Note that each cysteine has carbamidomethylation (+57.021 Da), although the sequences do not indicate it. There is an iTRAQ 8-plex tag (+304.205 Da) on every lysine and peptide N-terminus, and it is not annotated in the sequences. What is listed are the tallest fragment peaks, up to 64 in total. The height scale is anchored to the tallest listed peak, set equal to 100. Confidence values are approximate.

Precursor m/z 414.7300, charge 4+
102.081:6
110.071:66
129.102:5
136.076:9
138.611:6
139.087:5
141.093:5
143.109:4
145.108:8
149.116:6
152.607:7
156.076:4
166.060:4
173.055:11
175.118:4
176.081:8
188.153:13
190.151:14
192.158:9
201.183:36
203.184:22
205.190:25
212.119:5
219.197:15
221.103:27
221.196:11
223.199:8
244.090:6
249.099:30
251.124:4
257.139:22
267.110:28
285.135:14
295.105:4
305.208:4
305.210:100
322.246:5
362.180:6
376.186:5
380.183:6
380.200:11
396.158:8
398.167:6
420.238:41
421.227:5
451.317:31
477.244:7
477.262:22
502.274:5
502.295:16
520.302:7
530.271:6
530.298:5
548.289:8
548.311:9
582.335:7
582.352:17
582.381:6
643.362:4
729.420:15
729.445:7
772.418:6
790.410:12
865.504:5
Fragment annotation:
ion	m/z
y1 +K	451.317
y2 +M	582.352
y3 +F	729.420
b1 +D	420.238
b2 +G	477.262
b3 +A	548.289
b5 +IE	790.410
b3-H2O	530.298
b4-H2O	643.362
b5-H2O	772.418
a3	520.302
immonium H	110.071
tag ion	305.210
First choice: DGAIEHFMK (almost certain, 99%)
PTMs: only the fixed ones; Elemental formula: C60[13C]14H118N18[15N]2O20S; Calculated monoisotopic mass: 1654.8962 Da; Mass error: -3.2 ppm; Intensity explained: 40%; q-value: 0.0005; Source protein: Poly [ADP-ribose] polymerase (PARP1, A0ABI7WKR3); Precursor neutral mass: 1654.891 Da; Residues the ladder does not order: I4-E5

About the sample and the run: The sample was taken from Felis catus. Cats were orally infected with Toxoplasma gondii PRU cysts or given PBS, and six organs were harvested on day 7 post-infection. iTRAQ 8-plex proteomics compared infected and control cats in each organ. The sample: time: 7 days post-infection. The enzyme used for digestion was trypsin. The mass spectrometer used for acquisition was TripleTOF 5600.